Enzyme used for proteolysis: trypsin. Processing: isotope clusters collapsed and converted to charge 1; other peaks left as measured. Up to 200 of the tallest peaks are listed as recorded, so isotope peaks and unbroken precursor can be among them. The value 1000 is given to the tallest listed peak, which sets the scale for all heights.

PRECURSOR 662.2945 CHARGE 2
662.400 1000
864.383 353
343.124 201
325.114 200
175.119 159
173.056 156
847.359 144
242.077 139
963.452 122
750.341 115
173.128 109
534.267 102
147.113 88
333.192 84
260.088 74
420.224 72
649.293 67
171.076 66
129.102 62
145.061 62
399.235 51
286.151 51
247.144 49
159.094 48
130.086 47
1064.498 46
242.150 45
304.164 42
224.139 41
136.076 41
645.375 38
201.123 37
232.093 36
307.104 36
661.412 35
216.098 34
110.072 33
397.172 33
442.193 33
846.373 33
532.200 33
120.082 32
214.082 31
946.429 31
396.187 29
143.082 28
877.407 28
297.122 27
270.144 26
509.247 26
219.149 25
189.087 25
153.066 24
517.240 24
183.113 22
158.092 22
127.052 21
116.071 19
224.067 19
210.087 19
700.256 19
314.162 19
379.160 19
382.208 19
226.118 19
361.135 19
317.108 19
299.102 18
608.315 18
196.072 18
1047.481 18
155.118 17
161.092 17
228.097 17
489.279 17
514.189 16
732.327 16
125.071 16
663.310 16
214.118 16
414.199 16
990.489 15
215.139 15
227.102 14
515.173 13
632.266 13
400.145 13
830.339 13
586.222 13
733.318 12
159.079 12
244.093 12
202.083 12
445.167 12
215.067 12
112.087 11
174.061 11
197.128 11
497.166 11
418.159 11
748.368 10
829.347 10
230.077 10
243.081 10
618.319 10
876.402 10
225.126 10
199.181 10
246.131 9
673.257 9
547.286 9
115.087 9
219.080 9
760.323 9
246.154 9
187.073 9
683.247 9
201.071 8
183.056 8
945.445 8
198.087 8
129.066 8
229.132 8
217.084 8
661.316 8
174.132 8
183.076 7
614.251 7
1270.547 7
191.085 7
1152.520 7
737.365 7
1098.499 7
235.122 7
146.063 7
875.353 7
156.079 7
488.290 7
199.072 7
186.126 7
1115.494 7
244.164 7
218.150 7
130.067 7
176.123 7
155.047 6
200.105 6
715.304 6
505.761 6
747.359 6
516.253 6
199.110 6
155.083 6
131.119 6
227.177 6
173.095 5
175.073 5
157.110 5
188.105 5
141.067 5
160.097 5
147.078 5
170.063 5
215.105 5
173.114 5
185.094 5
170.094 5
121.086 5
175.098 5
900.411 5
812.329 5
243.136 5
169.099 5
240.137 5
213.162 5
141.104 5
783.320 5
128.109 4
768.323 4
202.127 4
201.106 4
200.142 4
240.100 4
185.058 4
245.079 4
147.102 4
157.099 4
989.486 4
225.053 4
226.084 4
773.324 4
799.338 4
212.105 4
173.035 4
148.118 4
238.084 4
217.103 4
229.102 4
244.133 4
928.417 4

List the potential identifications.
DGSTVNTDNSWK [99%]

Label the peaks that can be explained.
{"129.102": "y1-H2O", "130.086": "y1-NH3", "145.061": "a2", "146.063": "a2 13C", "147.113": "y1", "148.118": "y1 13C", "155.047": "b2-H2O", "159.094": "imm. W", "160.097": "imm. W 13C", "161.092": "int ST-CO", "171.076": "int ST-H2O", "173.056": "b2", "173.128": "int TV-CO", "174.132": "int TV-CO 13C", "183.113": "int TV-H2O", "189.087": "int ST", "198.087": "int NT-H2O", "199.072": "int TD-H2O", "201.123": "int TV", "202.083": "int NS", "202.127": "int TV 13C", "214.118": "int VN", "216.098": "int NT", "217.084": "int TD", "217.103": "int NT 13C", "230.077": "int DN", "232.093": "a3", "242.077": "b3-H2O", "243.081": "b3-H2O 13C", "260.088": "b3", "317.108": "int DNS", "333.192": "y2", "343.124": "b4-H2O", "361.135": "b4", "418.159": "int TDNS", "420.224": "y3", "442.193": "b5-H2O", "445.167": "int NTDN", "516.253": "y4-H2O", "517.240": "y4-NH3", "534.267": "y4", "632.266": "y5-NH3", "649.293": "y5", "732.327": "y6-H2O", "733.318": "y6-NH3", "750.341": "y6", "846.373": "y7-H2O", "847.359": "y7-NH3", "864.383": "y7", "945.445": "y8-H2O", "946.429": "y8-NH3", "963.452": "y8", "1047.481": "y9-NH3", "1064.498": "y9"}